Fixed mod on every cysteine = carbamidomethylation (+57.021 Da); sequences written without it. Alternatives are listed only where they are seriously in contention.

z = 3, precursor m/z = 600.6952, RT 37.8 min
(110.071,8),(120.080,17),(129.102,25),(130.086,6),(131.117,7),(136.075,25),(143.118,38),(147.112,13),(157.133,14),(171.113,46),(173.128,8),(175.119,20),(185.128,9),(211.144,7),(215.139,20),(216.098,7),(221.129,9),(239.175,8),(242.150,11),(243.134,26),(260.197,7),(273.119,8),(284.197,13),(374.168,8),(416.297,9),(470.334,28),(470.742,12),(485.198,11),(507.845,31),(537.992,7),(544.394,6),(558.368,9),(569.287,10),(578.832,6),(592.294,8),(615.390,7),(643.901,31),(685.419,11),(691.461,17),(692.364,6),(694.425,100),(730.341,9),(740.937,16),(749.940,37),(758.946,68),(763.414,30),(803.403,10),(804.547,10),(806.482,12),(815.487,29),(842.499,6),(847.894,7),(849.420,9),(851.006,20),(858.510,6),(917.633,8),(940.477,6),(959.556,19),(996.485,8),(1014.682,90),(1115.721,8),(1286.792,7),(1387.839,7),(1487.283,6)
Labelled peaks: Imm-F 120.080 | a2 143.118 | internal-AI-28 157.133 | b2 171.113 | y1 175.119 | internal-AI 185.128 | internal-PL 211.144 | internal-IE-28 215.139 | internal-NT 216.098 | internal-IE 243.134 | internal-TGN 273.119 | b3 284.197 | internal-TGNT 374.168 | y3 416.297 | y8^2 507.845 | y4 544.394 | y9^2 558.368 | y10^2 615.390 | y11^2 643.901 | y12-18^2 685.419 | y5 691.461 | y12^2 694.425 | y13-18^2 749.940 | y13^2 758.946 | y6 804.547 | y14-18^2 806.482 | y14^2 815.487 | y15-17^2 842.499 | y15^2 851.006 | y7 917.633 | y8 1014.682 | y9 1115.721 | y11 1286.792 | y12 1387.839
Proposed peptide: VAIETGNTPLLFKLKR
Probability: 0.99
Also possible: nothing close
Monoisotopic mass: 1799.0669 Da
Precursor error: -1.7 ppm
Matched intensity: 69%
Bonds covered: 14 of 15
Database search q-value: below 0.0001
Order not shown by the fragments: L14-K15

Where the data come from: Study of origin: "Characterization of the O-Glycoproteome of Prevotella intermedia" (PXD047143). organism=Prevotella intermedia ATCC 25611 = DSM 20706. The protease used was trypsin. The instrument in this experiment was Orbitrap Fusion Lumos.